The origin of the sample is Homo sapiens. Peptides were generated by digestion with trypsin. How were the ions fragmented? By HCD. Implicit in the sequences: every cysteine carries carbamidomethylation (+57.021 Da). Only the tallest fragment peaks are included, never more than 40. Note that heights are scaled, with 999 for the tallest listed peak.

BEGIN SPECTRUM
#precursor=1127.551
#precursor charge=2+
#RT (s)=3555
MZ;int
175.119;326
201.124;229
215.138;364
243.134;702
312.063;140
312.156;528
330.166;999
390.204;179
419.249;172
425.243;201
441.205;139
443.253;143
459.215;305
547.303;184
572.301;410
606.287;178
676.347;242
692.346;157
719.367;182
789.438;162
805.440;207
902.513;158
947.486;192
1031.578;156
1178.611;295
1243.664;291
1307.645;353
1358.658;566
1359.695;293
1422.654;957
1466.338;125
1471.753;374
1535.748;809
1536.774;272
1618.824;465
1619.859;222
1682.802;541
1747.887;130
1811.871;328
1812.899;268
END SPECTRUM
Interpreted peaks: {"175.119": "y1+", "419.249": "y3+", "547.303": "y4+", "676.347": "y5+", "789.438": "y6+", "902.513": "y7+", "1031.578": "y8+", "1178.611": "y9+", "1307.645": "y10+", "1422.654": "y11+", "1535.748": "y12+", "1682.802": "y13+", "1811.871": "y14+", "243.134": "b2+", "330.166": "b3+", "443.253": "b4+", "572.301": "b5+", "719.367": "b6+", "947.486": "b8+", "1471.753": "y12-CH4SO+", "1618.824": "y13-CH4SO+", "312.156": "b3-H2O+", "425.243": "b4-H2O+", "215.138": "a2+", "201.124": "int(SL)", "390.204": "int(LEF)", "459.215": "int(ESLE)"}
Likeliest peptide: IESLEFLDEM(ox)ELLEQLMR (prob. 99%)
PTMs: oxidation on M10
Formula: C98H160N22O34S2
Monoisotopic mass: 2253.0909 Da
Cleavages seen: 15 of 17
Protein: Leucine carboxyl methyltransferase 1 (LCMT1, Q9UIC8)
Stretches of unproven order: I1-E2, L16-M17